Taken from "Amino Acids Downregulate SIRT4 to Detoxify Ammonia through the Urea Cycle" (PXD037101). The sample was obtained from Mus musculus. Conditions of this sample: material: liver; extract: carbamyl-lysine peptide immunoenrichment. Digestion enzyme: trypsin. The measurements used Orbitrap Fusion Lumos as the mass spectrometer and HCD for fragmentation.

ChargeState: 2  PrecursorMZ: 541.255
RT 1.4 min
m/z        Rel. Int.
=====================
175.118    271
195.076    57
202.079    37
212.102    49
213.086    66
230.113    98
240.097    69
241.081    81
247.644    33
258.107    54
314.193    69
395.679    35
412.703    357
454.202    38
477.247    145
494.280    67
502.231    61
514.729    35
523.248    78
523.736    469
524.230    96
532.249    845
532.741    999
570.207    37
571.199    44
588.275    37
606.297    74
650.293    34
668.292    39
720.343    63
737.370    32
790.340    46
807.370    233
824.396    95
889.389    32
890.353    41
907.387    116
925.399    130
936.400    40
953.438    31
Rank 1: QESNEYRR (firm)
Calculated monoisotopic mass: 1080.4948 Da
Bonds covered: 5 of 7
Protein's organism: Mus musculus
Neutral mass: 1080.495 Da
Order not shown by the fragments: N4-E5, Y6-R7
Fragment matches: 175.118 -> y1 +R | 494.280 -> y3 +YR | 737.370 -> y5 +NE | 824.396 -> y6 +S | 412.703 -> y6++ | 953.438 -> y7 +E | 258.107 -> b2 +QE | 907.387 -> b7 | 314.193 -> y2-NH3 | 606.297 -> y4-NH3 | 720.343 -> y5-NH3 | 807.370 -> y6-NH3 | 240.097 -> b2-H2O | 241.081 -> b2-NH3 | 570.207 -> b5-H2O | 571.199 -> b5-NH3 | 890.353 -> b7-NH3 | 230.113 -> a2 | 532.249 -> precursor-H2O++ | 532.741 -> precursor-NH3++ | 202.079 -> int SN